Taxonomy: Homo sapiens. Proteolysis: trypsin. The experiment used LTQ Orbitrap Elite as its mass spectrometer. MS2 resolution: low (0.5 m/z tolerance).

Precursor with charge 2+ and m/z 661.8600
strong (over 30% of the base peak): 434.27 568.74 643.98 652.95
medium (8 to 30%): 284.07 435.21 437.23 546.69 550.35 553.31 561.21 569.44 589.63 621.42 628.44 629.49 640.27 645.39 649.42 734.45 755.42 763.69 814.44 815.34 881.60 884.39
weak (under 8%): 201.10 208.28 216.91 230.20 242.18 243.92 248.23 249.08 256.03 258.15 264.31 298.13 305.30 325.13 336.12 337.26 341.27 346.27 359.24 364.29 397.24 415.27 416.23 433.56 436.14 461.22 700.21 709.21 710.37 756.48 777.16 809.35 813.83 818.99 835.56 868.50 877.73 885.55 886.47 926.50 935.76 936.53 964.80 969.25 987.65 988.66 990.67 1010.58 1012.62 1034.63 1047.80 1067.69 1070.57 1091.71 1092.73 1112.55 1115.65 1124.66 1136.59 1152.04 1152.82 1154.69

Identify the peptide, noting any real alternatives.
ETQETLALTQGK[+4.0251]
Confidence: almost certain
Alternative assignments: nothing close

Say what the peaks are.
652.95 precursor-H2O++, 621.42 y6, 437.23 y4, 755.42 b7-H2O, 550.35 y5, 561.21 a5, 546.69 y10++, 734.45 y7, 886.47 b8, 835.56 y8, 868.50 b8-H2O, 341.27 b3-H2O, 336.12 y3, 1092.73 y10, 359.24 b3

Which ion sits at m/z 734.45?
You are looking at y7 at m/z 734.45, which corresponds to the last 7 residues (LALTQGK), charge 1+.